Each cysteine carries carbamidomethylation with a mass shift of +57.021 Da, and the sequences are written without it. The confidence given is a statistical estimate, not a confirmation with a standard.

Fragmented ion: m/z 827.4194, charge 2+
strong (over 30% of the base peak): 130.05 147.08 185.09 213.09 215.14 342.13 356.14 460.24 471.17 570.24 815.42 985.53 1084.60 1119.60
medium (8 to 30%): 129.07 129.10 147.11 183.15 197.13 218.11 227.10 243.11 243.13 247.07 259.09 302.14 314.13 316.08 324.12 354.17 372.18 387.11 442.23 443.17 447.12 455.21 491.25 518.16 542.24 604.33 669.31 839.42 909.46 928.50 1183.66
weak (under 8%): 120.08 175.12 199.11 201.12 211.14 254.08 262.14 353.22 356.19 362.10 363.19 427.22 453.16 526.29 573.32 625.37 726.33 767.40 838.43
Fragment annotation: 147.11 [y1] | 262.14 [y2] | 363.19 [y3] | 460.24 [y4] | 573.32 [y5] | 815.42 [y8] | 928.50 [y9] | 985.53 [y10] | 1084.60 [y11] | 1183.66 [y12] | 213.09 [b2] | 342.13 [b3] | 471.17 [b4] | 570.24 [b5] | 669.31 [b6] | 726.33 [b7] | 839.42 [b8] | 129.10 [y1-H2O] | 442.23 [y4-H2O] | 324.12 [b3-H2O] | 453.16 [b4-H2O] | 185.09 [a2] | 314.13 [a3] | 443.17 [a4] | 542.24 [a5] | 129.07 [internal GA] | 183.15 [internal LP-CO] | 199.11 [internal PT] | 211.14 [internal LP] | 227.10 [internal PE] | 243.11 [internal GAN] | 259.09 [internal EE] | 356.14 [internal PEE] | 427.22 [internal LPTD] | 455.21 [internal PEEV]
Match: DPEEVVGIGANLPTDK [99%]
Modifications: none
Bond coverage: 12 of 15
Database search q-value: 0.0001
Protein's organism: Escherichia coli
Order taken from the database: D1-P2, G9-N11

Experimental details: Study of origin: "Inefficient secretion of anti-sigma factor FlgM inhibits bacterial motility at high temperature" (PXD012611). Taxon: Escherichia coli. Sample conditions: run type: fraction series; material: cells; pool: peptides of all growth temperatures (37°C and 42°C); extract: high pH reversed-phase peptide fraction. Protein cleavage by trypsin. Recorded on Q Exactive.